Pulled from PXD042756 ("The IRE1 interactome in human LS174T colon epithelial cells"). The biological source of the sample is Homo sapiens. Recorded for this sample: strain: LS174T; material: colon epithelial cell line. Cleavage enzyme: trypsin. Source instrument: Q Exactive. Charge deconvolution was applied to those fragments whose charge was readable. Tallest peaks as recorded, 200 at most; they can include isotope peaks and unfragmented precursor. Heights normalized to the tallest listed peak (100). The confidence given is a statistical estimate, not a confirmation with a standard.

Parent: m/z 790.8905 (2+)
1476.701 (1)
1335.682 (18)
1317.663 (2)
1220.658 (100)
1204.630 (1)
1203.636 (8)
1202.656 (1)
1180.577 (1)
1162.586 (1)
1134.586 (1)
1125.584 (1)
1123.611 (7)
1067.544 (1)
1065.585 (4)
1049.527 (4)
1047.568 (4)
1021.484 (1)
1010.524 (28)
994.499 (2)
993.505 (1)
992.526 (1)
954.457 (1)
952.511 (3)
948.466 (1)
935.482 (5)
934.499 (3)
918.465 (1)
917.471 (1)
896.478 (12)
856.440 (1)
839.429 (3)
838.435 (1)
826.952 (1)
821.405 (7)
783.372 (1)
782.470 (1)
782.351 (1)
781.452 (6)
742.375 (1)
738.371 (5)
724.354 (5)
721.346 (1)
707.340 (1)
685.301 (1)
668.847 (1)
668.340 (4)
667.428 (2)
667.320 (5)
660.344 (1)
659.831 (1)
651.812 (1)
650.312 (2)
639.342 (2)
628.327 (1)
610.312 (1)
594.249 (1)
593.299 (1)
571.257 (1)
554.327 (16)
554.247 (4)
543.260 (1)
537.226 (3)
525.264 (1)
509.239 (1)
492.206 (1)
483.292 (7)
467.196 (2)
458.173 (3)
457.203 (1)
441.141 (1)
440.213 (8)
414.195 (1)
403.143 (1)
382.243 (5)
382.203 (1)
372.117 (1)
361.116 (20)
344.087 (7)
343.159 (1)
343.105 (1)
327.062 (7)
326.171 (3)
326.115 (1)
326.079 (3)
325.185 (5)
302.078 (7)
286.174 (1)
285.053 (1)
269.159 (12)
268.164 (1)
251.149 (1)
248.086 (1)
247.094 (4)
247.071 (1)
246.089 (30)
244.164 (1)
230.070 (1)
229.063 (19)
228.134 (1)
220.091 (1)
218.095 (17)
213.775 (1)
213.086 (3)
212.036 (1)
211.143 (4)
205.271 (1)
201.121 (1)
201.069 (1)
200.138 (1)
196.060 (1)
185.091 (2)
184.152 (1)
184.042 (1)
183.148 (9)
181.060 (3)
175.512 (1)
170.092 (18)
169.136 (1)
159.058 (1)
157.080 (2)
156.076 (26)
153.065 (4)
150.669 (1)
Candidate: CAADVKAPLEVAQEH, 60%; else something else, 40%
Precursor neutral mass: 1579.766 Da
Peak identities: [(156.076, "y1"), (157.080, "y1+i"), (183.148, "int(PL-28)"), (184.152, "int(PL-28)+i"), (200.138, "int(KA)"), (211.143, "int(PL)"), (218.095, "a3"), (246.089, "b3"), (247.094, "b3+i"), (343.105, "b4-18"), (361.116, "b4"), (571.257, "b6-17"), (659.831, "y12-17(2+)"), (668.340, "y12(2+)"), (668.847, "y12(2+)+i"), (1202.656, "y11-18"), (1203.636, "y11-17"), (1204.630, "y11-17+i"), (1220.658, "y11"), (1317.663, "y12-18"), (1335.682, "y12")]